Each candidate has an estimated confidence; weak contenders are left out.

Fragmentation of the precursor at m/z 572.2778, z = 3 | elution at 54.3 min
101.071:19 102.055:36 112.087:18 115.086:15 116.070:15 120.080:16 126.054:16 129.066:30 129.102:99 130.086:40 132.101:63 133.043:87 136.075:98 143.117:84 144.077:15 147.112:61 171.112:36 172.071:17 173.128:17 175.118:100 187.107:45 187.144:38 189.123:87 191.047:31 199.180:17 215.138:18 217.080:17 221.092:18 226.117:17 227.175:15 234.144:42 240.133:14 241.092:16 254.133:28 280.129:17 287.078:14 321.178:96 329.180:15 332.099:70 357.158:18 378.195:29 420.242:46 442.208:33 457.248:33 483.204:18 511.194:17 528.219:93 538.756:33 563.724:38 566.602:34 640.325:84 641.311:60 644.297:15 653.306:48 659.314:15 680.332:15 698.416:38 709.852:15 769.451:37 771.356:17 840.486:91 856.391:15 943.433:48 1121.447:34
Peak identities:
102.055,imm. E
129.102,y1-H2O
130.086,y1-NH3
133.043,imm. C(cam)
136.075,imm. Y
144.077,a2
147.112,y1
172.071,b2
234.144,y2
321.178,y3
332.099,b3
420.242,y4
528.219,b5-H2O
566.602,p-NH3^3
640.325,y6
659.314,b6
856.391,y8
943.433,y9
Possible sequences:
  [+57.0215]-GGC[+57.0215]ITLISSEGYVSSK (0.70)
  none of these (0.30)
Neutral mass: 1713.812 Da

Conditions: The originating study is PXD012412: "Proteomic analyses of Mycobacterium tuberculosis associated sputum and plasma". The study's record names Mycobacterium tuberculosis and Homo sapiens. Conditions of this sample: extract: FASP tryptic digest. Peptides were generated by digestion with trypsin. Peptides were fragmented with HCD and the spectra were recorded on Q Exactive.